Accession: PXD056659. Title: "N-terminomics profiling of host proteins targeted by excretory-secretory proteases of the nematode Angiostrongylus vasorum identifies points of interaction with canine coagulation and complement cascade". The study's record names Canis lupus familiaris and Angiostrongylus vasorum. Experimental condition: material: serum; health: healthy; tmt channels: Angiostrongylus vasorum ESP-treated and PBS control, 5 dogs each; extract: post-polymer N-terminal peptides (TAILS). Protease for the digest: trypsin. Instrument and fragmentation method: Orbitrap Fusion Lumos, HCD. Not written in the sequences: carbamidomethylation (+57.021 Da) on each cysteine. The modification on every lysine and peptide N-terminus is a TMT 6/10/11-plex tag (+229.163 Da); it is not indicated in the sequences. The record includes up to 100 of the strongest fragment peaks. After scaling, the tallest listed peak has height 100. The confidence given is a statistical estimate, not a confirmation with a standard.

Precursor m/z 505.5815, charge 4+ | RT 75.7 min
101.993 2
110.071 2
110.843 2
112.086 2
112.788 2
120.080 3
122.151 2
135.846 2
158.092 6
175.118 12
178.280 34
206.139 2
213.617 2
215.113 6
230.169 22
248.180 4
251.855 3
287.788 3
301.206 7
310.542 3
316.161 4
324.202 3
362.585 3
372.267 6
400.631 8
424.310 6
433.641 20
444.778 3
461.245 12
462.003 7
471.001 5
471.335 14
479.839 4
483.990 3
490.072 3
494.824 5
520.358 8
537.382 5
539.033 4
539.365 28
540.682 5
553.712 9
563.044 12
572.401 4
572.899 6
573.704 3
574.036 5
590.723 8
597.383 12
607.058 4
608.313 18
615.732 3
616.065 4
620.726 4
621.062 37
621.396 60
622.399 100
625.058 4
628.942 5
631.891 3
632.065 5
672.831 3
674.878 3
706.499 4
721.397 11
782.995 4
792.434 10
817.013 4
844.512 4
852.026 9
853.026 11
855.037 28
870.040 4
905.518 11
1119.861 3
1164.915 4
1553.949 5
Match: AVKKIAIFGATGR (99%)
Modifications: only the fixed ones | Protein: Biliverdin reductase B (BLVRB, A0A8C0SBH4) | Position in protein: 2-14 | Observed mass: 2018.297 Da | Stretches of unproven order: T11-G12
Fragment annotation:
  112.086 R-NH3 immonium
  120.080 F immonium
  158.092 y1-NH3
  175.118 y1
  215.113 y2-NH3
  230.169 whole tag
  301.206 b1
  316.161 y3-NH3
  372.267 b4+++
  433.641 b6+++
  461.245 y5
  471.335 b7+++
  520.358 b8+++
  539.365 b9+++
  540.682 y11+++
  563.044 b10+++
  573.704 y12+++
  574.036 y12+++ M+1
  608.313 y6
  615.732 b12+++
  616.065 b12+++ M+1
  631.891 y10++
  706.499 b7++
  721.397 y7
  792.434 y8
  905.518 y9